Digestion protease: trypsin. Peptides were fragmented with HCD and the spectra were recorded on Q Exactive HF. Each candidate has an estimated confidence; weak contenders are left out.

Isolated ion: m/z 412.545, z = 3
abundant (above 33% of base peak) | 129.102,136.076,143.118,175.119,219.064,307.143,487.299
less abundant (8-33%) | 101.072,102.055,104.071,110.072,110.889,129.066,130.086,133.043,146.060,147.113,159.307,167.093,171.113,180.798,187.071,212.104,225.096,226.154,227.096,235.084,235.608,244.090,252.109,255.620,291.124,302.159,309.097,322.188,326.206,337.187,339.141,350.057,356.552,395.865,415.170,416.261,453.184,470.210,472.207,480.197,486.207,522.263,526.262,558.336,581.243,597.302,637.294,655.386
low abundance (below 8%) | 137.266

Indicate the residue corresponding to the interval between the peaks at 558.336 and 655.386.
Gap of 97.050 observed, consistent with residue mass 97.053 for proline (P).

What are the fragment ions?
175.119	y1
487.299	y5
655.386	y7
581.243	b5
110.072	immonium H
558.336	y6
101.072	immonium Q
291.124	b5++
416.261	y4
227.096	b4++
453.184	b4
225.096	b2
339.141	b3

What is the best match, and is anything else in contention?
HSNNQPAAGALR, probability 99%